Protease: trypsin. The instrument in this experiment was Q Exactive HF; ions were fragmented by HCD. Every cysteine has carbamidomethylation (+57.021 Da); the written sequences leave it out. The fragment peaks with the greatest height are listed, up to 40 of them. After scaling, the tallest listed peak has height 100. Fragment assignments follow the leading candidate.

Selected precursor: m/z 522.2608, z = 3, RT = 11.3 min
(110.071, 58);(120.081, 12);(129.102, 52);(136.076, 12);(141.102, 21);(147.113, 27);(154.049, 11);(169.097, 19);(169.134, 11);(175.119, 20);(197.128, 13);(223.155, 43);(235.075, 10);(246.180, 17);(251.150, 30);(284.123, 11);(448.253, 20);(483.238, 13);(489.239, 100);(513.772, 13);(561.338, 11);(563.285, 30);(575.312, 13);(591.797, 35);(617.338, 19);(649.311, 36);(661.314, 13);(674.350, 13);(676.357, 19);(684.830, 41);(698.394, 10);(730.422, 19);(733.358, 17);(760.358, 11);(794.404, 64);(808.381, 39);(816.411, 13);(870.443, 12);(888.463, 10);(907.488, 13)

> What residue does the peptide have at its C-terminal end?
That is arginine (R).

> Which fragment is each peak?
y1 +R 175.119
y4 +SVS 448.253
y5 +L 561.338
y6 +H 698.394
y8 +GD 870.443
y11++ +PGT 563.285
y12++ +G 591.797
y13++ +D 649.311
y14++ +A 684.830
y15++ +P 733.358
y15+++ 489.239
b2 +VP 197.128
a2 169.134
int PAD 284.123
Imm-H 110.071

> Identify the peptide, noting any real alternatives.
1. VPADGPGTGDHLSVSR 0.99